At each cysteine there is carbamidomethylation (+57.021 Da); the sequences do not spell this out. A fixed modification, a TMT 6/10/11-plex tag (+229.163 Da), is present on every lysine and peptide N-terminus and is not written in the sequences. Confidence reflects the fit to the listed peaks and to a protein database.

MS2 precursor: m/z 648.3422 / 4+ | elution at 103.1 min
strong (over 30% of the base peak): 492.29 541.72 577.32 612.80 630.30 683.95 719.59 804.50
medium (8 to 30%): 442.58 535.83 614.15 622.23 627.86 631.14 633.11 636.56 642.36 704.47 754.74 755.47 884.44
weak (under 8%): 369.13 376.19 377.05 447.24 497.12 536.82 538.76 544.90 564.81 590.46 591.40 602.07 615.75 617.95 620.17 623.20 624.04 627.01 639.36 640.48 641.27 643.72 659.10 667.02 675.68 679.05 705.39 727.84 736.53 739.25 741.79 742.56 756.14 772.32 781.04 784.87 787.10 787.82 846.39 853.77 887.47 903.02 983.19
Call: QNPTDVVVAAGEPAILECQPPR (prob. 90%)
Mods: only the fixed ones
Molecular formula: C109[13C]4H185N30[15N]O36S
Intensity explained: 50%
Bonds covered: 5 of 21
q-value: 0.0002
From protein: Roundabout homolog 2 (Robo2, Q7TPD3)
Measured neutral mass: 2589.340 Da
Order not fixed by the main ion series: Q1-V6, V8-A9, G11-Q19, P20-R22
Explained peaks: {"369.13": "y3+", "492.29": "b7++", "577.32": "b9++", "612.80": "b10++", "642.36": "a4+", "683.95": "y12++", "719.59": "y13++", "754.74": "b13++ or y14++", "804.50": "y15++", "884.44": "b6+"}

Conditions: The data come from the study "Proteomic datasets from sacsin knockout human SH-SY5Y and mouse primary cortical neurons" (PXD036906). The sample material stems from Mus musculus. The protease used was trypsin. The peptide ions were fragmented by CID. Fragment tolerance: 0.5 m/z.